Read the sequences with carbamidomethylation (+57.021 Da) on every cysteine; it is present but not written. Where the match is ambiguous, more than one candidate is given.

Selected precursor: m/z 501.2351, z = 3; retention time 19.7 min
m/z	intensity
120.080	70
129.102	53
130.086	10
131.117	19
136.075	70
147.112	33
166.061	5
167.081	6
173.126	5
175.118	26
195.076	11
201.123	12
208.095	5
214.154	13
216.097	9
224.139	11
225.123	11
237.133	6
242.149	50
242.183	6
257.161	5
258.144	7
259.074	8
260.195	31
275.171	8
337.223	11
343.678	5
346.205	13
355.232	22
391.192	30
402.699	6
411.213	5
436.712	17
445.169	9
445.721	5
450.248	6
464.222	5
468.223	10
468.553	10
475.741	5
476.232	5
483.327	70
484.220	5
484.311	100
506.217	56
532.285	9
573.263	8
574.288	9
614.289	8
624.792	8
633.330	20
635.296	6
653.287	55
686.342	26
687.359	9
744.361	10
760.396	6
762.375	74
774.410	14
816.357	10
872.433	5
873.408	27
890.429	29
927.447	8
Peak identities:
ion	m/z
y1 +R	175.118
y3 +SE	391.192
y4 +D	506.217
y5 +F	653.287
y6 +Y	816.357
b2 +LK	242.183
b6	686.342
b6++	343.678
internal SQND	445.169
imm F	120.080
imm Y	136.075
Proposed sequence: LKSQNDYFDSER, 0.99
Elemental formula: C64H96N18O24
Monoisotopic mass: 1500.6845 Da
Precursor mass error: -0.7 ppm
Share of listed intensity explained: 30%
Bond coverage: 6 of 11
Protein's organism: Caenorhabditis elegans
Precursor neutral mass: 1500.683 Da
Order taken from the database: L1-K2, S3-D6, S10-E11

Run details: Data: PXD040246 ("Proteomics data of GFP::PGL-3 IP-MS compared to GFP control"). The origin of the sample is Caenorhabditis elegans. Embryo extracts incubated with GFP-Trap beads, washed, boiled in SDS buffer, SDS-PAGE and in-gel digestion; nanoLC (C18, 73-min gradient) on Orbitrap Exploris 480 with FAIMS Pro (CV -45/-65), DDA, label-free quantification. Recorded for this sample: material: embryos; treatment: heat stress (26 °C); extract: GFP-Trap immunoprecipitation. Digestion enzyme: trypsin. The mass spectrometer used was Orbitrap Exploris 480, with HCD as the fragmentation method.